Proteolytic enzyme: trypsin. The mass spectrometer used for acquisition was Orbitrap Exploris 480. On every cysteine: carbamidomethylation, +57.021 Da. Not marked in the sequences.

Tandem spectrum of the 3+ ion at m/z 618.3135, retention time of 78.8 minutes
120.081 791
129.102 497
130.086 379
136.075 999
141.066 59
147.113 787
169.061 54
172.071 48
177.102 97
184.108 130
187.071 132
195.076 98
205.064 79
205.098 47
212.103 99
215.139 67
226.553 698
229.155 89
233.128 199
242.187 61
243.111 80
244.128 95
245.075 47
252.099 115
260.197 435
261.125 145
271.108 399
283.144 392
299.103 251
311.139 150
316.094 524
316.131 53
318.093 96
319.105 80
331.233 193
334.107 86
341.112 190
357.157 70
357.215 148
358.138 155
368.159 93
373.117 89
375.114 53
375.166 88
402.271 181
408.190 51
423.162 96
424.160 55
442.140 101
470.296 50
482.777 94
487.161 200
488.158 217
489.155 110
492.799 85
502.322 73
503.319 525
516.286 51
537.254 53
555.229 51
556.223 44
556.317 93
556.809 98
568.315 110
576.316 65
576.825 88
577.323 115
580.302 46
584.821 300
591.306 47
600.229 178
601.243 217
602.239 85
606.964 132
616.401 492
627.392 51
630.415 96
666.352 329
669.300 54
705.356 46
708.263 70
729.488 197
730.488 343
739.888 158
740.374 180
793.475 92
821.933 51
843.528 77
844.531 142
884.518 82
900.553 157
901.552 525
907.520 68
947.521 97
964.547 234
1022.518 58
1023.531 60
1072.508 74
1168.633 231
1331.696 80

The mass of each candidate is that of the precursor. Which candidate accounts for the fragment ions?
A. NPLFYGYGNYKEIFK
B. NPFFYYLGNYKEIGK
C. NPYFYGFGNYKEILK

Choice C (NPYFYGFGNYKEILK). The counts of b and y ions that match are 2 for A, 3 for B and 16 for C.

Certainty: confident, 99%
Peak assignments: 136.075 -> imm(Y) | 120.081 -> imm(F) | 147.113 -> y1 | 129.102 -> y1-H2O | 260.197 -> y2 | 130.086 -> y1-NH3 | 666.352 -> y11²⁺ | 584.821 -> y10²⁺ | 964.547 -> y8 | 1168.633 -> y10 | 739.888 -> y12²⁺ | 358.138 -> b3-NH3 | 184.108 -> a2 | 212.103 -> b2 | 195.076 -> b2-NH3 | 947.521 -> y8-NH3 | 630.415 -> y5 | 482.777 -> y8²⁺ | 368.159 -> int(FYG) | 556.317 -> y9²⁺ | 793.475 -> y6 | 375.166 -> b3 | 1331.696 -> y11 | 502.322 -> y4 | 357.157 -> b3-H2O | 907.520 -> y7 | 242.187 -> y2-H2O | 408.190 -> int(PYF) | 580.302 -> y14³⁺
Likely also present: EGM(+15.99)GNIITAALK (2+, m/z 617.33): 187.071 -> b2 | 331.233 -> y3 | 334.107 -> b3 | 402.271 -> y4 | 503.319 -> y5 | 616.401 -> y6 | 729.488 -> y7 | 843.528 -> y8 | 900.553 -> y9